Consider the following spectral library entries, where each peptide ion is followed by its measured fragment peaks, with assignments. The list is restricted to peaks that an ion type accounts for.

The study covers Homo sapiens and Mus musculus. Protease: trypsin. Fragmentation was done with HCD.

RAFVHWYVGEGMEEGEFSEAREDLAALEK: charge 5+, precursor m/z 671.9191
110.07	12	imm. H
120.08	49	imm. F
129.10	28	y1-H2O
136.08	30	imm. Y
147.11	28	y1
157.13	45	internal LA-CO
159.09	12	imm. W
185.13	26	internal LA
187.07	16	internal GE
215.14	14	internal LE-CO
243.13	12	internal LE
399.21	14	b6++
480.75	20	b7++
530.28	23	b8++
611.35	14	b5
623.32	26	b10++
651.82	100	b11++
666.34	39	y12++
717.34	17	b12++
739.88	46	y13++
781.87	23	b13++
782.36	25	b13++ M+1
797.42	12	b6
804.40	15	y14++
832.91	58	y15++
897.43	38	y16++
961.95	17	y17++
ID confidence: high

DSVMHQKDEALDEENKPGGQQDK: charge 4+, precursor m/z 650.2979
110.07	6	imm. H
129.10	36	y1-H2O
147.11	7	y1
175.07	12	a2
203.07	11	b2
243.14	6	internal NK
245.08	8	internal DE
284.12	14	b3-H2O
302.14	8	b3
365.18	25	y7++
471.21	7	b8++
535.73	5	b9++
570.23	5	b5
571.25	10	b10++
575.27	5	y5
583.24	5	internal PGGQQD
606.28	5	y11-H2O++
615.29	10	y11++
627.79	5	b11++
632.30	10	y6
645.80	5	p-H2O++++
646.04	9	p-NH3++++
646.29	7	p-NH3++++ M+1
672.80	22	y12++
685.30	9	b12++
698.30	6	b6
711.34	6	y7-H2O
712.33	5	y7-NH3
722.67	13	y19+++
729.35	100	y7
764.86	8	y14++
766.35	13	y20+++
799.38	8	y21+++
814.35	5	b14++
886.90	5	y16++
1141.49	5	b10
ID confidence: high

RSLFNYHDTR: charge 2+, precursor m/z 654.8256
110.07	4	imm. H
112.09	3	imm. R-NH3
136.08	2	imm. Y
157.11	4	y1-H2O
158.09	2	y1-NH3
175.12	10	y1
259.14	2	y2-NH3
276.17	96	y2
391.19	2	y3
517.25	4	b8++
528.25	2	y4
567.78	2	b9++
645.82	9	p-H2O++
646.31	32	p-NH3++
753.40	2	a6
781.40	4	b6
805.37	2	y6
918.45	4	b7
952.43	2	y7
1015.48	1	b8-H2O
1016.46	12	b8-NH3
1033.48	100	b8
1065.51	2	y8
1134.54	3	b9
1152.54	9	y9
ID confidence: high